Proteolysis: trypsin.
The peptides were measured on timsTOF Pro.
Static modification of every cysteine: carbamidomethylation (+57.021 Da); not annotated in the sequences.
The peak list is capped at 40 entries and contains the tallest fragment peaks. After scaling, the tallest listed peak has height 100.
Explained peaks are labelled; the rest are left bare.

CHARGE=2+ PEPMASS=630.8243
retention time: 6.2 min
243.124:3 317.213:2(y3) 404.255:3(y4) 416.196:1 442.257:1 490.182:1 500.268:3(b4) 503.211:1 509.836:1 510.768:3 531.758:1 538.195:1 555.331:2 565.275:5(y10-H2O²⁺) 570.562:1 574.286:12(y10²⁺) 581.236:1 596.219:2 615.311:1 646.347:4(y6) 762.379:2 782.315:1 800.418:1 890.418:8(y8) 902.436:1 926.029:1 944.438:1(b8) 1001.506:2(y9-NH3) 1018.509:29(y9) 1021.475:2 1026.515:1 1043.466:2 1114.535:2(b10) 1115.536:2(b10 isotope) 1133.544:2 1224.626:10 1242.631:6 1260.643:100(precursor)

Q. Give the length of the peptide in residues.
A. 11 residues in total.

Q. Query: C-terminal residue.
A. It is lysine (K).

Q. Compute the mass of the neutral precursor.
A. 1259.634 Da, which is the difference m/z − 1.00728 multiplied by 2.

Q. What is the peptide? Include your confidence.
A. IEKEDNQSVAK (prob. 0.99)